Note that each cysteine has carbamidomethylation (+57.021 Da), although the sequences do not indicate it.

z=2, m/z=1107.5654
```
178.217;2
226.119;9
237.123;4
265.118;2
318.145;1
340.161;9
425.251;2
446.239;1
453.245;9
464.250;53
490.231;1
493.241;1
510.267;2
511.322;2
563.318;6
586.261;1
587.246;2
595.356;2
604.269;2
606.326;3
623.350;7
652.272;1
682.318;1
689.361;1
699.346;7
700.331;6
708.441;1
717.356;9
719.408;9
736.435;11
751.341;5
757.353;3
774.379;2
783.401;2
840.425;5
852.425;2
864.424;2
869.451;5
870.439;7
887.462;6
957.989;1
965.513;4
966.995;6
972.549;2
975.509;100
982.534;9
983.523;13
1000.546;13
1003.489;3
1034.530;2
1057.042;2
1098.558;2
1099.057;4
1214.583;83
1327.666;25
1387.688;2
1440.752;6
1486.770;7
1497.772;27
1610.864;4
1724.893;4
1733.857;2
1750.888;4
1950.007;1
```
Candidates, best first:
1. TYPQNLGLLPNYGGYVPGYK | 99%
Molecular formula: C105H152N24O29 | Precursor error: +0.2 ppm | Measured neutral mass: 2213.116 Da | Order not shown by the fragments: P3-Q4, P10-N11, G14-Y15, P17-K20
Peak labels: internal PQ at 226.119 | a2 at 237.123 | b2 at 265.118 | internal PGY at 318.145 | internal PQN at 340.161 | y4-H2O at 446.239 | internal PQNL at 453.245 | y4 at 464.250 | b4 at 490.231 | internal PQNLG at 510.267 | y5 at 563.318 | b5-H2O at 586.261 | b5-NH3 at 587.246 | b5 at 604.269 | internal PQNLGL at 623.350 | internal PNYGGY at 652.272 | a6 at 689.361 | b6-H2O at 699.346 | b6-NH3 at 700.331 | b6 at 717.356 | b7-NH3 at 757.353 | b7 at 774.379 | y7 at 783.401 | y8 at 840.425 | b8-H2O at 869.451 | b8-NH3 at 870.439 | b8 at 887.462 | y18-NH3++ at 966.995 | a9 at 972.549 | y18++ at 975.509 | b9-H2O at 982.534 | b9-NH3 at 983.523 | b9 at 1000.546 | y9 at 1003.489 | y19++ at 1057.042 | p-H2O++ at 1098.558 | p-NH3++ at 1099.057 | y11 at 1214.583 | y12 at 1327.666 | y13 at 1440.752 | y14 at 1497.772 | y15 at 1610.864 | y16 at 1724.893 | b16-NH3 at 1733.857 | b16 at 1750.888 | y18 at 1950.007

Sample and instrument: Sample details: run type: standard. The experiment used HCD for fragmentation. These are synthetic peptides, not a digest.